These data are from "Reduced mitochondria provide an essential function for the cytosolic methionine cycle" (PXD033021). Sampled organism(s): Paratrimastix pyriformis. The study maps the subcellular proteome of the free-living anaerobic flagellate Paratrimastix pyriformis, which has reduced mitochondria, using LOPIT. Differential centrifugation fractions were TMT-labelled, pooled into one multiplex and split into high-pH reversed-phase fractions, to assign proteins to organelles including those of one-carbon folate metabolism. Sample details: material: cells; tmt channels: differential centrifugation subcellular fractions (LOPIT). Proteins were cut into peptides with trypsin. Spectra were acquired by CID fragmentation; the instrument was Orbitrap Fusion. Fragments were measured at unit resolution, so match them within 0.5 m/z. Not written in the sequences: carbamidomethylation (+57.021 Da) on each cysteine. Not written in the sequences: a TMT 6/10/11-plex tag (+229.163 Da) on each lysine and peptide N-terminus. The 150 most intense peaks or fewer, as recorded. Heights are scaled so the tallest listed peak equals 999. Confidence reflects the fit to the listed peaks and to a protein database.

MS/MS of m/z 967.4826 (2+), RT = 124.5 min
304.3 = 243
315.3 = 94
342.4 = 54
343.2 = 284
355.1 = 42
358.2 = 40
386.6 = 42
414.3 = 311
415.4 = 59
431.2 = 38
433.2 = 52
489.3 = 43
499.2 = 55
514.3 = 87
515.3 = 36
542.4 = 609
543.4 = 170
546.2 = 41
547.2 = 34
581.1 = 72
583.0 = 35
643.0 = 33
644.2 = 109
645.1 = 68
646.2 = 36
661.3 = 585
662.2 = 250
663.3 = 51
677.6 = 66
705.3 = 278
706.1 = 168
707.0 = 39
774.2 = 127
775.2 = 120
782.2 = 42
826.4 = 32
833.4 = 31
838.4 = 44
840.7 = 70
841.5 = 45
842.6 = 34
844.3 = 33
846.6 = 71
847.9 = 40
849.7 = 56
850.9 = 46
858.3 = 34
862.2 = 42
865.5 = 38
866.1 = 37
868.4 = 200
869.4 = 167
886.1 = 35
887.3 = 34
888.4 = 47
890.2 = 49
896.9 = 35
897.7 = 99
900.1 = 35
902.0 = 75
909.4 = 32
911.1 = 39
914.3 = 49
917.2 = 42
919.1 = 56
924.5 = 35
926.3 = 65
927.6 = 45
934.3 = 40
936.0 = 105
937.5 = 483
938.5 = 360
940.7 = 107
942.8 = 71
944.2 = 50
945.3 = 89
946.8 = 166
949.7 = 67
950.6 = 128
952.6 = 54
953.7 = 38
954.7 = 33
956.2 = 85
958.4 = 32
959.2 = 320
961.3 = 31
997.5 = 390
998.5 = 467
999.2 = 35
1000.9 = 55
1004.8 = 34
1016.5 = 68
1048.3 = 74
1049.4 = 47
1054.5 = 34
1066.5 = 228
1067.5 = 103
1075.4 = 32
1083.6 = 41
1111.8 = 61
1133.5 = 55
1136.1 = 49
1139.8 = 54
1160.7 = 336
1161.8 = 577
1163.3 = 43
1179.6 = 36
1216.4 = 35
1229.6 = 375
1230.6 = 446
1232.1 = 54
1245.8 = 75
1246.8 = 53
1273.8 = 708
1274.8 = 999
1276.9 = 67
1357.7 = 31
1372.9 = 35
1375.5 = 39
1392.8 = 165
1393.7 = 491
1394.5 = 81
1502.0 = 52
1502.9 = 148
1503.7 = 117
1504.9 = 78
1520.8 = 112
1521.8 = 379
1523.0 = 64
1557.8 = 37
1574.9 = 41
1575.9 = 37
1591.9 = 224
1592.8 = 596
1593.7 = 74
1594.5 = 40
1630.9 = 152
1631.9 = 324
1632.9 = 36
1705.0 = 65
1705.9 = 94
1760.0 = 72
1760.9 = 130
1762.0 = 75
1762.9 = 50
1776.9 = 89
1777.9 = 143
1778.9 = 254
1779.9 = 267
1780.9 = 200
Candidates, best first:
#1 LAQYYEYLPMEER, 99%
Modified residues: only the fixed ones | Elemental formula: C86[13C]4H133N18[15N]O26S | Theoretical neutral mass: 1932.9494 Da | Mass error: +0.6 ppm | Intensity explained: 37% | Bonds covered: 10 of 12 | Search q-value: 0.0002
Assigned peaks:
- b8, 1273.8
- b3, 542.4
- y5, 661.3
- y7, 937.5
- b6, 997.5
- y9, 1229.6
- y7 13C, 938.5
- b7, 1160.7
- b2, 414.3
- b1, 343.2
- b4, 705.3
- y5 13C, 662.2
- y2, 304.3
- y8, 1066.5
- y12, 1591.9
- b5, 868.4
- b3 13C, 543.4
- y10, 1392.8
- b11, 1630.9
- y11, 1520.8
- y5-NH3, 644.2
- y8 13C, 1067.5
- a1, 315.3
- a3, 514.3
- b2 13C, 415.4
- y3, 433.2
- y4-H2O, 546.2